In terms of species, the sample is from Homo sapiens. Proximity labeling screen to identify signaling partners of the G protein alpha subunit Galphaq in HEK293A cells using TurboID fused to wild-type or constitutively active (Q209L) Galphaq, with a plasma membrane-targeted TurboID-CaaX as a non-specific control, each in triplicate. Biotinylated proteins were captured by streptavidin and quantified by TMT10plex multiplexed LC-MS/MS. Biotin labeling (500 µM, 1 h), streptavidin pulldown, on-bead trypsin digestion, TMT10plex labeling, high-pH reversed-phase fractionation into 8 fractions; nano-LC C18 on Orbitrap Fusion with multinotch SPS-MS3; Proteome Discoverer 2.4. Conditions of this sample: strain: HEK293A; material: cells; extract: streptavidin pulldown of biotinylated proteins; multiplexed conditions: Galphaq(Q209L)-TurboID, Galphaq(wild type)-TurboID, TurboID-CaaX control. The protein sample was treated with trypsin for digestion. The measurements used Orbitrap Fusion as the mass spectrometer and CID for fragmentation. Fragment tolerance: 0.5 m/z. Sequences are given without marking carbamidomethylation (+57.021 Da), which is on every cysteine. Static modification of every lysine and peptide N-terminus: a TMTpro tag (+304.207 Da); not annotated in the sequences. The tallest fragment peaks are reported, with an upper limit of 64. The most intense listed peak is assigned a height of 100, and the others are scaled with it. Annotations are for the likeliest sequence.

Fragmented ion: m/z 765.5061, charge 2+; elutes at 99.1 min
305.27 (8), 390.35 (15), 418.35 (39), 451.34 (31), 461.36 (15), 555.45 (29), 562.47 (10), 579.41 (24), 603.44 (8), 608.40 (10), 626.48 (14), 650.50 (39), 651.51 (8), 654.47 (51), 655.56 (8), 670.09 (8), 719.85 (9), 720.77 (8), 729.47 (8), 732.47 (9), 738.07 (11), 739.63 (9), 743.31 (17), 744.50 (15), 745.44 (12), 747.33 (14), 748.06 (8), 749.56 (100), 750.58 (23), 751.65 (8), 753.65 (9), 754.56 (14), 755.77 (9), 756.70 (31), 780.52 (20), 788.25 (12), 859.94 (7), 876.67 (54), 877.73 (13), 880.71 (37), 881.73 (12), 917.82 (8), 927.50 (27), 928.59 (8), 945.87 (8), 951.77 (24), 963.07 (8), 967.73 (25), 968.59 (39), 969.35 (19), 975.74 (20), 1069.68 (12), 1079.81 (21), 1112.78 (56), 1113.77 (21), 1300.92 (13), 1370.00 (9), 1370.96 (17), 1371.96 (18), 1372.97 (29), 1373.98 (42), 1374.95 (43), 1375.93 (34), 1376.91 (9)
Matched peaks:
a1: 390.35
b1: 418.35
y1: 451.34
b2: 555.45
y2-NH3: 562.47
y2: 579.41
a3: 626.48
y3: 650.50
y3 M+1: 651.51
b3: 654.47
b3 M+1: 655.56
a4: 739.63
b4-H2O: 749.56
b4-H2O M+1: 750.58
parent-H2O 2+: 756.70
y5: 876.67
y5 M+1: 877.73
b5: 880.71
b5 M+1: 881.73
b6: 951.77
y6: 975.74
b7: 1079.81
y7: 1112.78
y7 M+1: 1113.77
Assignment: IHVILAQK - 99%
Modified residues: only the fixed ones
Mass error: +1.7 ppm
Explained intensity: 53%
Cleavages seen: 6 of 7
Residues the ladder does not order: none